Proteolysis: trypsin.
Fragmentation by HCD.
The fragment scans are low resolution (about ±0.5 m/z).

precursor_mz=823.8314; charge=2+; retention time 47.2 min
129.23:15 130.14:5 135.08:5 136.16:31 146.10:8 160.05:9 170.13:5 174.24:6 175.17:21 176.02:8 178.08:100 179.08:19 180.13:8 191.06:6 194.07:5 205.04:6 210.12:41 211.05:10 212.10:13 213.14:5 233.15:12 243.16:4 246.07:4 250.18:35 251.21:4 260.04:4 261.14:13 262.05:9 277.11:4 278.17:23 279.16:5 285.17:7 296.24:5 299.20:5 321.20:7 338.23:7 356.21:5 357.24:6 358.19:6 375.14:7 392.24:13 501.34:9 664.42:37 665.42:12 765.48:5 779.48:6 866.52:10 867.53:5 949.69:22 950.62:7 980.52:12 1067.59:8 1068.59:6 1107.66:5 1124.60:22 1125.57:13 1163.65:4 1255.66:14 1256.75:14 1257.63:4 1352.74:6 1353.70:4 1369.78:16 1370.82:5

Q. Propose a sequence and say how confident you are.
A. NYNMGSNSDYYYR
Match probability: 0.99

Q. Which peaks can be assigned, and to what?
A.
Imm-Y 136.16
y1 175.17
a2 250.18
b2-NH3 261.14
b2 278.17
y2-NH3 321.20
y2 338.23
b3-NH3 375.14
b3 392.24
y3 501.34
y4 664.42
y4 iso1 665.42
y5 779.48
y6 866.52
y6 iso1 867.53
y7 980.52
y8 1067.59
y8 iso1 1068.59
y9-NH3 1107.66
y9 1124.60
y9 iso1 1125.57
y10 1255.66
y10 iso1 1256.75
y11-NH3 1352.74
y11-NH3 iso1 1353.70
y11 1369.78
y11 iso1 1370.82

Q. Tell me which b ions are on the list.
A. b2 and b3.

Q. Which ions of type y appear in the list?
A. y1, y2, y3, y4, y5, y6, y7, y8, y9, y10 and y11.